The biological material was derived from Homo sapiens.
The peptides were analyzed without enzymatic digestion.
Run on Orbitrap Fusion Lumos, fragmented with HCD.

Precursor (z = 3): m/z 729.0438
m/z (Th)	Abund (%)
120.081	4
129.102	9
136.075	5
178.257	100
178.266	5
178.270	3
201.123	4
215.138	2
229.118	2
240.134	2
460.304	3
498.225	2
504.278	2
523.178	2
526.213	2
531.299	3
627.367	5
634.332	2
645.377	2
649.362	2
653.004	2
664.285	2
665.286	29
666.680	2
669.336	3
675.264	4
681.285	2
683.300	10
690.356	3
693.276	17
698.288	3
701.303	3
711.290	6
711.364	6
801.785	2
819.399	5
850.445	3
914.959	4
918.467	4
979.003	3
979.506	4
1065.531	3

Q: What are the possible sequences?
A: VEKELTYEKFVEWTRLD, 99%

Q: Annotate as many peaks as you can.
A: 120.081 (F immonium); 136.075 (Y immonium); 201.123 (a(2)+); 229.118 (b(2)+); 504.278 (y(4)+); 634.332 (b(10)++); 653.004 (y(15)+++); 690.356 (y(5)+); 819.399 (y(6)+); 850.445 (y(13)++); 914.959 (y(14)++); 918.467 (y(7)+); 979.003 (y(15)++); 979.506 (y(15)++ isotope); 1065.531 (y(8)+)